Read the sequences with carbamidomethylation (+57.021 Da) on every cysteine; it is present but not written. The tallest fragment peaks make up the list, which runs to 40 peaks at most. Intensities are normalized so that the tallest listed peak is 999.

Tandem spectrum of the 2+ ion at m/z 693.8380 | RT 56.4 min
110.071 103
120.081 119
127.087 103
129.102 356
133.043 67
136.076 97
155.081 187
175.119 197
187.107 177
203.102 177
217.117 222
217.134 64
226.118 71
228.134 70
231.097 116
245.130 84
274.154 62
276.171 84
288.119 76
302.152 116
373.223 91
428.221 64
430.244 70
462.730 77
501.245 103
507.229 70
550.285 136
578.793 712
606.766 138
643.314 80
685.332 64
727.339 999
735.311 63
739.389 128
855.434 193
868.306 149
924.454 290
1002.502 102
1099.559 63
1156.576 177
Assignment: TEGPFKPEYYR 0.99
PTMs: none | Precursor mass error: -0.1 ppm | Share of listed intensity explained: 68% | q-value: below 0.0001 | Taxon: Nematostella vectensis | Residues whose order the peaks leave open: P7-E8
Annotated peaks: 175.12 (y1), 501.25 (y3), 727.34 (y5), 855.43 (y6), 428.22 (y6++), 1002.50 (y7), 1099.56 (y8), 550.29 (y8++), 1156.58 (y9), 578.79 (y9++), 643.31 (y10++), 231.10 (b2), 288.12 (b3), 203.10 (a2), 685.33 (precursor-NH3++), 127.09 (GP-CO internal), 155.08 (GP internal), 217.13 (PF-CO internal), 245.13 (PF internal), 276.17 (FK internal), 302.15 (GPF internal), 373.22 (PFK internal), 430.24 (GPFK internal), 120.08 (immonium F), 136.08 (immonium Y)

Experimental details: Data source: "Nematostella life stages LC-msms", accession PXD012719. Organism of origin: Nematostella vectensis. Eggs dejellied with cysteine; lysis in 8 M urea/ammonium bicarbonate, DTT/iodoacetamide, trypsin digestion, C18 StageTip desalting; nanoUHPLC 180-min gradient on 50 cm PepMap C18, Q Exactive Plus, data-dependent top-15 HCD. Enzymatic digestion was performed using trypsin. The experiment used HCD for fragmentation.